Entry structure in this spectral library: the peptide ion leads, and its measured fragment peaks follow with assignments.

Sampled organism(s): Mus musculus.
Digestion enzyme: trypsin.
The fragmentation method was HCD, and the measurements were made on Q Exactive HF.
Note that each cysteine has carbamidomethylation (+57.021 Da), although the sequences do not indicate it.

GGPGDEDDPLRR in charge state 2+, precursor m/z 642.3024
147.112   4
175.119   44 y1
212.103   5 b3
241.129   3 a4
245.077   2 DE internal
269.123   5 b4
270.109   12 PGD internal
271.182   39
303.177   4
314.194   3 y2-NH3
327.131   3 GPGD internal
328.697   17
338.145   2
366.138   10 b5-H2O
367.244   8 PLR internal
384.151   6 b5
385.256   8
386.208   6 y6++
399.150   4 PGDE internal
441.725   5 y7-H2O++
450.730   37 y7++
481.326   4
495.181   4 b6-H2O
496.167   2
499.332   3
513.193   3 b6
514.180   13 PGDED internal
523.347   4 y4-H2O
524.331   17 y4-NH3
541.357   100 y4
555.759   2
576.768   13 y10-NH3++
585.281   19 y10++
605.274   2 y11-NH3++
610.212   3 b7-H2O
611.197   3
613.793   5 y11++
621.307   2
624.787   4
628.219   9 b7
629.205   27 PGDEDD internal
633.298   13 prec-H2O++
633.793   13 prec-NH3++
639.357   4 y5-NH3
644.299   4
656.385   15 y5
686.229   3
707.226   2
725.235   9 b8-H2O
743.248   31 b8
745.362   3
754.384   6 y6-NH3
776.393   3
858.442   3
883.421   4 y7-NH3
884.412   3
900.456   2 y7
998.452   4 y8-NH3
1012.477   3
1046.487   2
1055.471   7 y9-NH3
1109.484   12 b11
1127.495   6
1175.485   2
Confidence: firm